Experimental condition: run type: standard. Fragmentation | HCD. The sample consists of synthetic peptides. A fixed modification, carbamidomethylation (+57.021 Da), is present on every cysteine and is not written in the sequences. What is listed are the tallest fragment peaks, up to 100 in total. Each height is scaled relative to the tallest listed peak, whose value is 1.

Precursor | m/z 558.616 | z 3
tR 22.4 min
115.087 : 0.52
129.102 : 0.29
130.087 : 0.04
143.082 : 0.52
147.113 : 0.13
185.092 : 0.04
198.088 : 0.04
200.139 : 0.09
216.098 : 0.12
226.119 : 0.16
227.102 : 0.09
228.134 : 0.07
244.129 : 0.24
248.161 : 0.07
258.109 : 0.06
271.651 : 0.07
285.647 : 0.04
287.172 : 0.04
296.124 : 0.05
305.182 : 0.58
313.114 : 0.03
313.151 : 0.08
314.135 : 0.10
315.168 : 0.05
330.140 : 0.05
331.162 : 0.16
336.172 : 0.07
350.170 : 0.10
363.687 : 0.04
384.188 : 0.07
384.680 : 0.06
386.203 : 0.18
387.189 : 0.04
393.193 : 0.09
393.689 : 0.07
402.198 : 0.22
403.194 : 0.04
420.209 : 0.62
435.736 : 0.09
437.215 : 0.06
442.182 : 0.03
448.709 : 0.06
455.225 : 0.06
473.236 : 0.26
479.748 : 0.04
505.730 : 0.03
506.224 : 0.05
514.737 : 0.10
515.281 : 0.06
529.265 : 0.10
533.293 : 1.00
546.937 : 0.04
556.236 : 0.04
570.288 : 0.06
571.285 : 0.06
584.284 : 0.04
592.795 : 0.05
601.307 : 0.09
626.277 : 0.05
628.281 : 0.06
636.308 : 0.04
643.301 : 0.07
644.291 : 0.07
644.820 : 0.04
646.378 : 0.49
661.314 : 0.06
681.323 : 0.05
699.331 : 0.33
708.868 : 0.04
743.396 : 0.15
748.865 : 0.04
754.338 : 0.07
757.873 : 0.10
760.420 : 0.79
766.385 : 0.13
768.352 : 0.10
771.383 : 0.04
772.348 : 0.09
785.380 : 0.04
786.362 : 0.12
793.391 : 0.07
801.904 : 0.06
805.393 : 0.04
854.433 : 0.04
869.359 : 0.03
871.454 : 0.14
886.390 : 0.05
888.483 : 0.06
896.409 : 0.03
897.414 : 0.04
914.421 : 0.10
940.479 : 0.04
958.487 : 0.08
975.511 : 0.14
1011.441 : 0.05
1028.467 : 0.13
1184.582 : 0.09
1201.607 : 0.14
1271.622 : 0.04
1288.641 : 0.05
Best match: AADKSPESQNLIDGTK
Match confidence: 0.99
Mods: none
Share of listed intensity explained: 86%
Cleavages seen: 15 of 15
Neutral mass: 1672.826 Da
Order not shown by the fragments: none
Identified fragments: 533.293 y5, 760.420 y7, 420.209 y4, 305.182 y3, 143.082 b2, 115.087 a2, 646.378 y6, 699.331 b7, 129.102 y1-H2O, 473.236 b5, 244.129 internal-DK, 402.198 y4-H2O, 386.203 b4, 331.162 internal-DKS, 743.396 y7-NH3, 975.511 y9, 871.454 y8-NH3, 1201.607 y11, 766.385 y14++, 1028.467 b10, 147.113 y1, 786.362 b8, 216.098 internal-SQ, 757.873 y14-NH3++, 514.737 b10++, 314.135 internal-SPE, 768.352 b8-H2O, 914.421 b9, 350.170 b7++, 601.307 y11++, 200.139 internal-NL-CO, 227.102 internal-PE, 1184.582 y11-NH3, 435.736 y8-H2O++, 313.151 internal-DKS-H2O, 958.487 y9-NH3, 793.391 y15-NH3++, 228.134 internal-NL, 393.689 b8++, 248.161 y2, 888.483 y8, 448.709 b9-H2O++, 258.109 b3, 384.680 b8-H2O++, 455.225 b5-H2O, 515.281 y5-H2O, 801.904 y15++, 570.288 b6, 592.795 y11-NH3++, 1288.641 y12, 315.168 internal-ADK, 506.224 b10-NH3++, 330.140 internal-SQN, 681.323 b7-H2O, 1011.441 b10-NH3, 296.124 internal-SPE-H2O, 636.308 y12-NH3++, 1271.622 y12-NH3, 285.647 b6++, 287.172 y3-H2O, 556.236 internal-PESQN, 387.189 internal-IDGT, 708.868 y13++, 130.087 y1-NH3, 644.820 y12++, 198.088 internal-SQ-H2O, 479.748 y9-NH3++, 185.092 b4-NH3++, 505.730 b10-H2O++, 896.409 b9-H2O